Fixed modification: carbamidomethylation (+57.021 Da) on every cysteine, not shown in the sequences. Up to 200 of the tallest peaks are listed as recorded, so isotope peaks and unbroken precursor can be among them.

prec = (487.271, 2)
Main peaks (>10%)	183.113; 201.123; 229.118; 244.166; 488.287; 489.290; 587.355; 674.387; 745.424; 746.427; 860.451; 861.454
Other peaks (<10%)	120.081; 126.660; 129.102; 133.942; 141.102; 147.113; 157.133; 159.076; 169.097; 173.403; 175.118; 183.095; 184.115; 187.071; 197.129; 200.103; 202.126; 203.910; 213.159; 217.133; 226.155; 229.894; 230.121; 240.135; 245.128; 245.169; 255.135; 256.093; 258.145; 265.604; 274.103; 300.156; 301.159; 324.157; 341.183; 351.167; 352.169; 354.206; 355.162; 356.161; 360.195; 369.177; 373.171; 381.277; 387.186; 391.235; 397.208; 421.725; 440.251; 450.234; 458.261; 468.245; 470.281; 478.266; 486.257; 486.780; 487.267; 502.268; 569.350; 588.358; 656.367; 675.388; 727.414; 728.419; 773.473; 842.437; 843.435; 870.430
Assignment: LDASVPFPK (99%)
PTMs: none | Calculated monoisotopic mass: 972.5280 Da | Share of listed intensity explained: 77% | Termini: one end was not made by the enzyme | Residues whose order the peaks leave open: V5-P6
Identified fragments: 745.424 -> y(7); 860.451 -> y(8); 229.118 -> b(2); 244.166 -> y(2); 201.123 -> a(2); 861.454 -> y(8) isotope; 746.427 -> y(7) isotope; 674.387 -> y(6); 587.355 -> y(5); 675.388 -> y(6) isotope; 369.177 -> b(4)-H2O; 300.156 -> b(3); 842.437 -> y(8)-H2O; 226.155 -> y(2)-H2O; 588.358 -> y(5) isotope; 245.128 -> int. PF; 391.235 -> y(3); 245.169 -> y(2) isotope; 230.121 -> b(2) isotope; 727.414 -> y(7)-H2O; 843.435 -> y(8)-H2O isotope; 256.093 -> int. DAS-H2O; 217.133 -> int. PF-CO; 387.186 -> b(4); 468.245 -> b(5)-H2O; 202.126 -> a(2) isotope; 147.113 -> y(1); 240.135 -> int. ASV-H2O; 159.076 -> int. AS; 373.171 -> int. DASV; 129.102 -> y(1)-H2O; 274.103 -> int. DAS; 728.419 -> y(7)-H2O isotope; 301.159 -> b(3) isotope; 421.725 -> y(8)-H2O²⁺; 187.071 -> int. DA; 478.266 -> prec-H2O²⁺; 197.129 -> int. VP; 258.145 -> int. ASV; 120.081 -> F immonium

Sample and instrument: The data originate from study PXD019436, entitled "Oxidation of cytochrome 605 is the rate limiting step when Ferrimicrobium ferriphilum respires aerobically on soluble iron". The biological material was derived from Ferrimicrobium acidiphilum DSM 19497. Conditions of this sample: strain: DSM 19497; material: cells. The peptides result from digestion with trypsin. Instrument and fragmentation method: Orbitrap Fusion, HCD.